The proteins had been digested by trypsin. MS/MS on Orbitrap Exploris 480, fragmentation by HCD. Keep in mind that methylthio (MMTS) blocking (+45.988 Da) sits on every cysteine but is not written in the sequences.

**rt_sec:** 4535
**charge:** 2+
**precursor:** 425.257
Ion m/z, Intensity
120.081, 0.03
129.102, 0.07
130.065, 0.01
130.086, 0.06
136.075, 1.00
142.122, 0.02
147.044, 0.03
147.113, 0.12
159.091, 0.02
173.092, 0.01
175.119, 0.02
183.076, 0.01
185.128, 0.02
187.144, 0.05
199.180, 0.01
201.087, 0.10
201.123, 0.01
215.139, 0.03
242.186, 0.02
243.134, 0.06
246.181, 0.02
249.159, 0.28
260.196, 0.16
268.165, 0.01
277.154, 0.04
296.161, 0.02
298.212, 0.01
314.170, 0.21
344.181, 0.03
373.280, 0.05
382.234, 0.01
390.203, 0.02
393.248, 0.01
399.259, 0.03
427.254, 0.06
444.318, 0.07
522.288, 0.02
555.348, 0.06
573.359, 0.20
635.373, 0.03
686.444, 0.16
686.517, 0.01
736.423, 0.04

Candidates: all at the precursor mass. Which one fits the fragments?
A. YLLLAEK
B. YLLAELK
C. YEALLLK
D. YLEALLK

Candidate D. b and y ions with a match: 4 for A, 5 for B, 4 for C and 7 for D.

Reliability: high, 95%
Annotation: 129.102 [y1-H2O], 130.086 [y1-NH3], 136.075 [Imm-Y], 147.113 [y1], 173.092 [internal EA-CO], 183.076 [internal EA-H2O], 185.128 [internal AL], 201.087 [internal EA], 215.139 [internal LE-CO], 242.186 [y2-H2O], 243.134 [internal LE], 249.159 [a2], 260.196 [y2], 277.154 [b2], 296.161 [internal LEA-H2O], 298.212 [internal ALL], 314.170 [internal LEA], 373.280 [y3], 427.254 [internal LEAL], 444.318 [y4], 555.348 [y5-H2O], 573.359 [y5], 686.444 [y6]